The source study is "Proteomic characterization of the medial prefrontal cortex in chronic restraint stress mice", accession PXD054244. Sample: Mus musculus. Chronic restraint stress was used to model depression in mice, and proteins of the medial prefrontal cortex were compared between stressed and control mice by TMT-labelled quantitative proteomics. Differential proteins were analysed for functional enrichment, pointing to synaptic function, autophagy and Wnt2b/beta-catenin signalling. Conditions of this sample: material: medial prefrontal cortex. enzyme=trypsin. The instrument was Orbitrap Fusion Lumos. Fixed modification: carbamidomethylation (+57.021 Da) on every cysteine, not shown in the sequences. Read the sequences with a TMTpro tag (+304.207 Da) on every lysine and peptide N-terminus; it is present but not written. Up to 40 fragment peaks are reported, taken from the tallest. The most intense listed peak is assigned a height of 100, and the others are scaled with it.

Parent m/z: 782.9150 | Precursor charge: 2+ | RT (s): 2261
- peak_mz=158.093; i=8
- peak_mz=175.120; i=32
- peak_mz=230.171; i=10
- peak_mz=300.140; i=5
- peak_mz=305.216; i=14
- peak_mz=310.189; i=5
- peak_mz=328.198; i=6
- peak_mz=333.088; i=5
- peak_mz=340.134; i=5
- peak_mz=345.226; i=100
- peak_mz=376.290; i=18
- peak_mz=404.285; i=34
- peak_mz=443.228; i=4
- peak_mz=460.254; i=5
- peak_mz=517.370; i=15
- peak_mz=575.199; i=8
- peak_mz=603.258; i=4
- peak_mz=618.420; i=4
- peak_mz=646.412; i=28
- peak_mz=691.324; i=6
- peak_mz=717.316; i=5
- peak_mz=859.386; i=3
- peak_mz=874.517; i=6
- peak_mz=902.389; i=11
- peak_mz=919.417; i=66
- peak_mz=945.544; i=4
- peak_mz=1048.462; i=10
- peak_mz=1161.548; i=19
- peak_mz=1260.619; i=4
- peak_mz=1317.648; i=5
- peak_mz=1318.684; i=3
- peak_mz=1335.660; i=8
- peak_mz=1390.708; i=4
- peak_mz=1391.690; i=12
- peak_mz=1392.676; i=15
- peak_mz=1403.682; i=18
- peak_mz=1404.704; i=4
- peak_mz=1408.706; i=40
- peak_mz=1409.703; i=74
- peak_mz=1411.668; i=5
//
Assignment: VIEPMACDGLR (99%)
Modified residues: only the fixed ones; Molecular formula: C60[13C]7H114N16[15N]2O20S2; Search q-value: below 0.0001; Protein match: Plasma membrane calcium-transporting ATPase 2 (Atp2b2, Q9R0K7); Protein positions: 615-625; Organism: Mus musculus; Observed mass: 1563.815 Da
Peak identities: 345.226: y3, 919.417: y8, 404.285: b1, 175.120: y1, 646.412: b3, 1161.548: y10, 376.290: a1, 517.370: b2, 305.216: whole tag, 902.389: y8-17, 1048.462: y9, 158.093: y1-17, 575.199: internal PMACD, 691.324: y6, 328.198: y3-17, 333.088: internal CDG, 300.140: internal PMA, 460.254: y4, 443.228: y4-17, 945.544: b6, 603.258: y5-17, 618.420: a3, 1390.708: b10